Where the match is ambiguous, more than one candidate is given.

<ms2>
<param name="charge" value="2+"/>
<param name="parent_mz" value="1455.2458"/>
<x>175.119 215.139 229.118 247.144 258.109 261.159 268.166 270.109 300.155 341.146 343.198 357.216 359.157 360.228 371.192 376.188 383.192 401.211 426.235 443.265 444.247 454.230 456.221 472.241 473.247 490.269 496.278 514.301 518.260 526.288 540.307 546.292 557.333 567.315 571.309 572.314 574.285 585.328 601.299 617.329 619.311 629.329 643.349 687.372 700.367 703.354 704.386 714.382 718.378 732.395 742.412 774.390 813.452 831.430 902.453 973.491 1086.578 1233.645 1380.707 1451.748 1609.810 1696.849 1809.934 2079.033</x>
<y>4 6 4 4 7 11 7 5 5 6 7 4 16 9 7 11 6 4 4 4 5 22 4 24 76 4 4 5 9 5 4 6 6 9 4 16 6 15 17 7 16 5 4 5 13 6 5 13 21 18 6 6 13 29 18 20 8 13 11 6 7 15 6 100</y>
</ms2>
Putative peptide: LTAADIFVPGDISSAAFFLAAGAMVPNSR (prob. 0.99)
PTMs: none
Chemical formula: C132H205N33O39S
Matched intensity: 73%
Bonds covered: 20 of 28
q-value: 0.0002
Source protein: 3-phosphoshikimate 1-carboxyvinyltransferase (aroA, P20691)
Measured neutral mass: 2908.477 Da
Fragment matches:
175.12 → y1
215.14 → b2
229.12 → int(DI)
247.14 → int(FV)
258.11 → int(AAD)
261.16 → int(IF)
268.17 → b3-H2O
270.11 → int(PGD)
300.16 → int(ADI)
357.22 → b4
359.16 → int(TAAD)
360.23 → int(IFV)
371.19 → int(AADI)
376.19 → int(DIF)
383.19 → int(PGDI)
444.25 → a5
454.23 → b5-H2O
456.22 → y4-NH3
472.24 → b5
473.25 → y4
557.33 → a6
567.32 → b6-H2O
572.31 → y5
585.33 → b6
703.35 → y6
714.38 → b7-H2O
732.40 → b7
774.39 → y7
813.45 → b8-H2O
902.45 → y9
973.49 → y10
1086.58 → y11
1233.65 → y12
1380.71 → y13
1451.75 → y14
1609.81 → y16
1696.85 → y17
1809.93 → y18
2079.03 → y21

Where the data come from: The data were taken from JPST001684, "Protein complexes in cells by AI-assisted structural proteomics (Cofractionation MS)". The biological source of the sample is Bacillus subtilis subsp. subtilis str. 168. The protein sample was treated with trypsin for digestion. Mass spectrometer used: Q Exactive.